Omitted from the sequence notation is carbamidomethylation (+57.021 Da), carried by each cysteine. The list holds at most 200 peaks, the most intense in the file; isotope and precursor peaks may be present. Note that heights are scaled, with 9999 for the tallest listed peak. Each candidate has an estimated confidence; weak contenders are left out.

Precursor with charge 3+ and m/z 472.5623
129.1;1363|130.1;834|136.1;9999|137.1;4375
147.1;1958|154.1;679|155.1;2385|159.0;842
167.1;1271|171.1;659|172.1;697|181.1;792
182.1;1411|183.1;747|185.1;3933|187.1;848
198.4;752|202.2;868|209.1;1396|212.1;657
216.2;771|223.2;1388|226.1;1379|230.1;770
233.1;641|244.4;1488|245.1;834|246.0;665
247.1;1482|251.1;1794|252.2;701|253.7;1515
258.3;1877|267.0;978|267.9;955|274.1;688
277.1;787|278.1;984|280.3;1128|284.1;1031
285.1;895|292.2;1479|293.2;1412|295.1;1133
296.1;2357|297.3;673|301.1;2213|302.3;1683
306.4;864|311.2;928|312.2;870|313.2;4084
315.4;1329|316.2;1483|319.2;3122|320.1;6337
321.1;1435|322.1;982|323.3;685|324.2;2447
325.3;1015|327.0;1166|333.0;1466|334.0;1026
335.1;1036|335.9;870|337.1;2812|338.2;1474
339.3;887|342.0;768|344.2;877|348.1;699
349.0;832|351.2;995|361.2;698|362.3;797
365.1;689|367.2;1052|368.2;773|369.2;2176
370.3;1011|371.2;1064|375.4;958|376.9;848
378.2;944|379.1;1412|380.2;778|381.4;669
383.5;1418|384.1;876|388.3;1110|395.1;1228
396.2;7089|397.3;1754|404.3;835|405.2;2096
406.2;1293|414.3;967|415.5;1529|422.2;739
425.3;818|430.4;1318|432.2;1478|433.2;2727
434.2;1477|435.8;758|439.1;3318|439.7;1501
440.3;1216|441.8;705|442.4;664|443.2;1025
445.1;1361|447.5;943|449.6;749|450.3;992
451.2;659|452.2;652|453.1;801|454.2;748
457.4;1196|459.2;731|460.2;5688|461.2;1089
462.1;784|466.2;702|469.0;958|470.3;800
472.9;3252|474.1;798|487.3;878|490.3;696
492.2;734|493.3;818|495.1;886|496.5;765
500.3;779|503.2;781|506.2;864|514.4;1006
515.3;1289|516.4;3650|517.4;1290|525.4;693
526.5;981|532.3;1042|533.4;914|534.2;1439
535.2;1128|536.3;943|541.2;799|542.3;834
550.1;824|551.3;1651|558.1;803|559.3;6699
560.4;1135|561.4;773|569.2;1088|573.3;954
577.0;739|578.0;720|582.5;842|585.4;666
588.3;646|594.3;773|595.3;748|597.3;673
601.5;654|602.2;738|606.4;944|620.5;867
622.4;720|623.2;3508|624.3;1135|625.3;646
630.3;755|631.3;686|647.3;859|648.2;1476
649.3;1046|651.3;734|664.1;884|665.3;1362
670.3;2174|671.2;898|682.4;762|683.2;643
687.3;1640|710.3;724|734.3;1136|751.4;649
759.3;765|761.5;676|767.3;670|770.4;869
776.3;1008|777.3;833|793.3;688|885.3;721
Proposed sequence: QAHLTNQYM[Oxidation]QR[Label:13C(6)15N(4)] (almost certain, 99%)
Molecular formula: C52[13C]6H92N16[15N]4O19S
Share of listed intensity explained: 20%
Cleavages seen: 7 of 10
Protein match: Polyadenylate-binding protein 1 (PABPC1, P11940)
Protein positions: 375-385
Observed mass: 1414.665 Da
Order taken from the database: Q1-H3, L4-T5
Peaks accounted for: y1 +R[Label:13C(6)15N(4)] = 185.1 | y2 +Q = 313.2 | y3 +M[Oxidation] = 460.2 | y4 +Y = 623.2 | b3 +QAH = 337.1 | b5 +LT = 551.3 | b6 +N = 665.3 | b7 +Q = 793.3 | b2-H2O = 182.1 | b3-H2O = 319.2 | b3-NH3 = 320.1 | b4-H2O = 432.2 | a2 = 172.1 | y6²⁺ or b4-NH3 = 433.2 | imm. Y = 136.1 | y3+i = 461.2 | y4+i = 624.3

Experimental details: organism=Homo sapiens. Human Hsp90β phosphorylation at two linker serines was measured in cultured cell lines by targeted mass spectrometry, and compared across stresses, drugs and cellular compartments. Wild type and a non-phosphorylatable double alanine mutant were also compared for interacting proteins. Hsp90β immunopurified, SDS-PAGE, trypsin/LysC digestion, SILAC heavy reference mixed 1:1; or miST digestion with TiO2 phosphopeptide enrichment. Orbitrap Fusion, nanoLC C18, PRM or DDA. MS/MS acquired on Orbitrap Fusion. The fragment scans are low resolution (about ±0.5 m/z).